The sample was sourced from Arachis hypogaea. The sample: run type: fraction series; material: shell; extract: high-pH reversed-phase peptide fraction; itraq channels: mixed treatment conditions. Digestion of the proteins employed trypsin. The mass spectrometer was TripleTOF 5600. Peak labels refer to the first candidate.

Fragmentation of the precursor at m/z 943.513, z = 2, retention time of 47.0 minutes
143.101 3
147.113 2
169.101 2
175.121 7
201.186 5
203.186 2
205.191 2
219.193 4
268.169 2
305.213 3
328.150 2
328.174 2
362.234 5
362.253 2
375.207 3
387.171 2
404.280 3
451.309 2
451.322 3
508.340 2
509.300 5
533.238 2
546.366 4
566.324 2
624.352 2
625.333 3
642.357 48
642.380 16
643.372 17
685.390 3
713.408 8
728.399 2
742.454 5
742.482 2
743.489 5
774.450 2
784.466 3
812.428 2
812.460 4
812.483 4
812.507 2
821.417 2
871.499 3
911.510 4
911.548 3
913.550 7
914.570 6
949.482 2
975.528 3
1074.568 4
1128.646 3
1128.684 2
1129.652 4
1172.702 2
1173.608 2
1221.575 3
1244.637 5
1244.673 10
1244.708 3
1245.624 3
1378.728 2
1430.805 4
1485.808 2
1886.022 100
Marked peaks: prec (1886.02) | y6 (642.36) | b9 (1244.67) | y1 (175.12) | b1 (362.23) | b2 (509.30) | b8 (1129.65) | b5 (812.46) | y10 (1074.57) | intact tag (305.21) | a5 (784.47) | y6-NH3 (625.33) | y11 (1173.61) | y6-H2O (624.35) | b3 (566.32)
Plausible peptides:
#1 [+304.2054]-GFGFVVFADPAVAER (0.99)
PTMs: an iTRAQ 8-plex tag on the N-terminus
Formula: C82[13C]7H132N21[15N]O23
Calculated monoisotopic mass: 1885.0041 Da
Backbone bonds with an ion: 8 of 14
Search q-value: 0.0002
Observed mass: 1885.011 Da
Residues the ladder does not order: V6-A8, P10-E14